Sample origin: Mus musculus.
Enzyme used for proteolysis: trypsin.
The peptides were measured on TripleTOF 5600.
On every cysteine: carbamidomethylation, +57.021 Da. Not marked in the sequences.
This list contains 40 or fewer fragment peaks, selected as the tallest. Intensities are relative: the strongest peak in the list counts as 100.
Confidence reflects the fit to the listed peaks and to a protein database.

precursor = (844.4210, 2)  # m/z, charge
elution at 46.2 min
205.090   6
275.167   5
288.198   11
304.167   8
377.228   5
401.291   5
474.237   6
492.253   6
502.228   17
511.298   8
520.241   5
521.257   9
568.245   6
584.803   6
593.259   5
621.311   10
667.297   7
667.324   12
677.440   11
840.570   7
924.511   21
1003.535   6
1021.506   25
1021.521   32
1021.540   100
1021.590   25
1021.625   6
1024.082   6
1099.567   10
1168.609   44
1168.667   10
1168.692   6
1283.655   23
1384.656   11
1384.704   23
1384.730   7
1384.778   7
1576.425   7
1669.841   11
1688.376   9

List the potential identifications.
- FGVTDFPSCYLLLR: near certain, 99%

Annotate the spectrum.
288.198 y2, 401.291 y3, 677.440 y5, 924.511 y7, 1021.540 y8, 1168.609 y9, 584.803 y9 2+, 1283.655 y10, 1384.704 y11, 304.167 b3, 520.241 b5, 667.297 b6, 1003.535 y8-H2O, 502.228 b5-H2O

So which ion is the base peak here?
That peak, m/z 1021.540, is y8: the last 8 residues (PSCYLLLR), charge 1+.

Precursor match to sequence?
Calc. m/z 844.4293, error -9.8 ppm.

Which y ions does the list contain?
y2, y3, y5, y7, y8, y9, y10 and y11.